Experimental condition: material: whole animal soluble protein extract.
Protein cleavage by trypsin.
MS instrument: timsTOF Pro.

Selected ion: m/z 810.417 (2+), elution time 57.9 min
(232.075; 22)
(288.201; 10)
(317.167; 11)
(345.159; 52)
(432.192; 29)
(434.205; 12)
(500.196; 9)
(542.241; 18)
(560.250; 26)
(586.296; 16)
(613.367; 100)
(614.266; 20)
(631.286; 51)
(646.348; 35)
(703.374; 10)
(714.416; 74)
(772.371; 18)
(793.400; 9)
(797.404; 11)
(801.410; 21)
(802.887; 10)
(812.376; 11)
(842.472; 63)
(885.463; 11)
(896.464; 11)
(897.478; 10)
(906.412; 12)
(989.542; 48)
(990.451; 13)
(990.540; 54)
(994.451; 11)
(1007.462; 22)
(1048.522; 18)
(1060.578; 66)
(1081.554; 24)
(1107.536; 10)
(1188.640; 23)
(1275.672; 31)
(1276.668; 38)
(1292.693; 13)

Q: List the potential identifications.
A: C[+57.0215]AISQAFQTPEVIR, 0.99

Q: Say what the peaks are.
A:
- y2, 288.20
- y5, 613.37
- y6, 714.42
- y7, 842.47
- y8, 989.54
- y9, 1060.58
- y10, 1188.64
- y11, 1275.67
- b2, 232.08
- b3, 345.16
- b4, 432.19
- b5, 560.25
- b6, 631.29
- b8, 906.41
- b9, 1007.46
- b5-H2O, 542.24
- b6-NH3, 614.27
- a3, 317.17
- parent-H2O++, 801.41
- int(SQAF), 434.21
- y8 isotope, 990.54
- y11 isotope, 1276.67
Likely also present: ADEGTVYLWPNEAR (2+), giving y5 586.30, y6 772.37, y7 885.46, y8 1048.52